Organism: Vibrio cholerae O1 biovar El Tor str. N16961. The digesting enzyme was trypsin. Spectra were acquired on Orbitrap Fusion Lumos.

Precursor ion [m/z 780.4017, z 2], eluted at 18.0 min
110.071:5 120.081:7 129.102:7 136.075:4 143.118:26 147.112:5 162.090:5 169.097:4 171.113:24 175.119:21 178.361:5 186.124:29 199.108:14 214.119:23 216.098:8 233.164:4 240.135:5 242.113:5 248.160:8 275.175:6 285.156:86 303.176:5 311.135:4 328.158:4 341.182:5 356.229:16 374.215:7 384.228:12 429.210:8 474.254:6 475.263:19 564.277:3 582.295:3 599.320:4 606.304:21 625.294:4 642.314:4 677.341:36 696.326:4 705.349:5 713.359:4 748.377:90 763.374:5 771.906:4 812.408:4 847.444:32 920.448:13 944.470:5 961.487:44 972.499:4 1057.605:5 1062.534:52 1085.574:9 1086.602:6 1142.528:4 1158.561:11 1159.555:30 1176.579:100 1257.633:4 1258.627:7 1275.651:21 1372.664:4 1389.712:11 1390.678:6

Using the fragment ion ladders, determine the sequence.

With m/z 780.4017 and charge 2+, the precursor has a neutral mass of 1558.789 Da.

y series, C-terminal residue first, counted from water plus a proton (19.018):
y1 175.119: +156.101 = R
y2 303.176: +128.057 = Q
y3 374.215: +71.039 = A
y4 475.263: +101.048 = T
y5 606.304: +131.041 = M
y6 677.341: +71.037 = A
y7 748.377: +71.036 = A
y8 847.444: +99.067 = V
y9 961.487: +114.043 = N
y10 1062.534: +101.047 = T
y11 1176.579: +114.045 = N
y12 1275.651: +99.072 = V
Beyond the last y ion, up to the whole peptide (MH+): 284.15 = tentatively F + H, or Q + R, order unknown

The b series goes from the N-terminus, and its starting value is a proton (1.007):
b2 171.113: +170.106 = tentatively A + V, or G + L/I, order unknown
b3 285.156: +114.043 = N
b4 384.228: +99.072 = V
b6 599.320: +215.092 = tentatively N + T, or Q + S, order unknown
b7 713.359: +114.039 = N
b? 1257.633: +544.274 = a stretch that the mass alone does not identify
From the last b ion to the whole peptide (MH+ - H2O): 284.15 = tentatively Q + R, order unknown

Sequence with mass gaps: [gap 170.106]NVNTNVAAMTAQR.

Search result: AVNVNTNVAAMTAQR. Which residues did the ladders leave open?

170.106 = AV (calculated 170.106)
Total: 1558.789 Da calculated, 1558.789 Da from the precursor.

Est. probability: 99%
Fragment matches: y1 175.119, y2 303.176, y3 374.215, y4 475.263, y5 606.304, y6 677.341, y7 748.377, y8 847.444, y9 961.487, y10 1062.534, y11 1176.579, y12 1275.651, b2 171.113, b3 285.156, b4 384.228, b6 599.320, b7 713.359, b13 1257.633, y9-NH3 944.470, y11-H2O 1158.561, y11-NH3 1159.555, y12-NH3 1258.627, y13-NH3 1372.664, b6-NH3 582.295, b7-NH3 696.326, a2 143.118, a4 356.229, VN-CO internal 186.124, VN internal 214.119, NT internal 216.098, NVNT internal 429.210